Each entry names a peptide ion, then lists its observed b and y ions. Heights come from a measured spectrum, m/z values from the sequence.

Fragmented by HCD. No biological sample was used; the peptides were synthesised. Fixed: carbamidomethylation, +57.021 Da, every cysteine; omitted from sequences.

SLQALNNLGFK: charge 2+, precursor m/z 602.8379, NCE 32
147.1128, 23 [y1]
201.1234, 63 [b2]
294.1812, 11 [y2]
329.1819, 32 [b3]
351.2027, 31 [y3]
400.2191, 16 [b4]
403.2320, 4 [y7^2]
464.2867, 14 [y4]
578.3297, 21 [y5]
692.3726, 55 [y6]
741.3890, 2 [b7]
805.4567, 67 [y7]
876.4938, 100 [y8]
1004.5524, 36 [y9]
1058.5629, 2 [b10]

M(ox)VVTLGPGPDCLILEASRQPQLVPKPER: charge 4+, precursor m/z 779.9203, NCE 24
175.1190, 3 [y1]
247.1111, 21 [b2]
346.1795, 25 [b3]
447.2272, 10 [b4]
532.3166, 3 [y9^2]
560.3112, 7 [b5]
583.3320, 1 [y15^3]
617.3327, 11 [b6]
626.3621, 8 [y5]
753.4310, 4 [y13^2]
771.4069, 10 [b8]
782.7581, 5 [y20^3]
801.7653, 4 [y21^3]
817.9523, 6 [y14^2]
834.1162, 64 [y22^3]
853.1234, 100 [y23^3]
874.4943, 8 [y15^2]
890.8181, 20 [y24^3]
924.5006, 26 [y25^3]
957.5234, 12 [y26^3]
1067.5938, 3 [y18^2]
1173.6335, 2 [y20^2]
1250.6707, 2 [y22^2]
1279.1814, 2 [y23^2]

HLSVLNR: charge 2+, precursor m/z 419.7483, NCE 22
175.1190, 3 [y1]
251.1503, 54 [b2]
289.1619, 1 [y2]
338.1823, 3 [b3]
351.2189, 1 [y6^2]
402.2459, 4 [y3]
437.2507, 2 [b4]
501.3144, 6 [y4]
550.3348, 1 [b5]
588.3464, 100 [y5]
664.3777, 2 [b6]
701.4304, 38 [y6]

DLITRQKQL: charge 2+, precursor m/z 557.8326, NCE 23
229.1183, 26 [b2]
260.1605, 29 [y2]
342.2024, 8 [b3]
387.2350, 9 [y6^2]
388.2554, 5 [y3]
443.2500, 3 [b4]
443.7771, 37 [y7^2]
492.2853, 100 [b8^2]
500.3191, 30 [y8^2]
516.3140, 4 [y4]
599.3511, 6 [b5]
672.4152, 6 [y5]
727.4097, 11 [b6]
773.4628, 40 [y6]
855.5047, 91 [b7]
886.5469, 18 [y7]

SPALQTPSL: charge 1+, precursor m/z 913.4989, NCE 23
185.0921, 1 [b2]
219.1339, 1 [y2]
256.1292, 3 [b3]
316.1867, 10 [y3]
369.2133, 7 [b4]
417.2344, 12 [y4]
497.2718, 24 [b5]
545.2930, 9 [y5]
598.3195, 100 [b6]
658.3770, 4 [y6]
695.3723, 2 [b7]
729.4141, 2 [y7]
782.4043, 4 [b8]
826.4669, 1 [y8]

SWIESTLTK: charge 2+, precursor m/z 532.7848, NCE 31
147.1128, 8 [y1]
248.1605, 14 [y2]
274.1186, 85 [b2]
361.2445, 8 [y3]
387.2027, 4 [b3]
396.2291, 3 [y7^2]
462.2922, 6 [y4]
489.2687, 1 [y8^2]
549.3243, 22 [y5]
678.3668, 44 [y6]
791.4509, 100 [y7]

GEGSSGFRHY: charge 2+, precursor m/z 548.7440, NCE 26
182.0812, 14 [y1]
187.0713, 39 [b2]
244.0928, 13 [b3]
319.1401, 16 [y2]
331.1248, 10 [b4]
383.6852, 9 [y6^2]
418.1569, 2 [b5]
427.2012, 20 [y7^2]
455.7119, 100 [y8^2]
458.2070, 37 [b9^2]
475.2412, 13 [y3]
520.2332, 13 [y9^2]
622.3096, 11 [y4]
679.3311, 42 [y5]
766.3631, 53 [y6]
778.3478, 14 [b8]
853.3951, 15 [y7]
910.4166, 75 [y8]
915.4067, 9 [b9]

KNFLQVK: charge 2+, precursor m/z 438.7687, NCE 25
147.1128, 19 [y1]
243.1452, 4 [b2]
244.1656, 7 [y4^2]
246.1812, 11 [y2]
316.1818, 1 [b5^2]
374.2398, 6 [y3]
390.2136, 5 [b3]
487.3239, 12 [y4]
631.3562, 9 [b5]
634.3923, 37 [y5]
730.4246, 12 [b6]
748.4352, 100 [y6]